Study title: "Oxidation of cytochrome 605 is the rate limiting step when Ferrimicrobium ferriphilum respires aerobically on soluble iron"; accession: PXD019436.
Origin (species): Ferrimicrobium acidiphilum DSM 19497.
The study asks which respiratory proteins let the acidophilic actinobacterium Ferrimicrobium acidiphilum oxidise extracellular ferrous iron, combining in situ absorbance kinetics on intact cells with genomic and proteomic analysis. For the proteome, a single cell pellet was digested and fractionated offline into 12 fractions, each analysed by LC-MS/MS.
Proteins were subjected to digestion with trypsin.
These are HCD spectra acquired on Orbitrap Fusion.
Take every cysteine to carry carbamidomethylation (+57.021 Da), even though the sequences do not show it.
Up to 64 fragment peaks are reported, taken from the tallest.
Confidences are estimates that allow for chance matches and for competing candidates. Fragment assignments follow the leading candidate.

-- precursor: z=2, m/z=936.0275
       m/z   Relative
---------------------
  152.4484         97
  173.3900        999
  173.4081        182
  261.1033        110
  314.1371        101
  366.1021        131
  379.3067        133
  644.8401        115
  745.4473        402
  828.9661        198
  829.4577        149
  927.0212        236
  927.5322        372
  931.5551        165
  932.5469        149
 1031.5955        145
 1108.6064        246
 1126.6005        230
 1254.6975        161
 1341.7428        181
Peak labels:
m/z 745.4473: y_7
m/z 927.5322: prec-17(2+)
m/z 1108.6064: b_11-18
m/z 927.0212: prec-18(2+)
m/z 1126.6005: b_11
m/z 828.9661: y_16(2+)
m/z 1341.7428: y_13
m/z 931.5551: y_9
m/z 1254.6975: y_12
Peptide candidates:
* TITLTSHSVSVPLTLSSK (90%)
PTMs: none; Molecular formula: C82H143N21O28; Error: -0.4 ppm; Matched intensity: 49%; Cleavages seen: 5 of 17; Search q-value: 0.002; Protein match: Uncharacterized protein (FEAC_18150, A0A0D8FT46); Location: 487-504; Species: Ferrimicrobium acidiphilum; Precursor neutral mass: 1870.040 Da; Residues the ladder does not order: T1-I2, T3-T5, H7-V9, S10-V11, P12-K18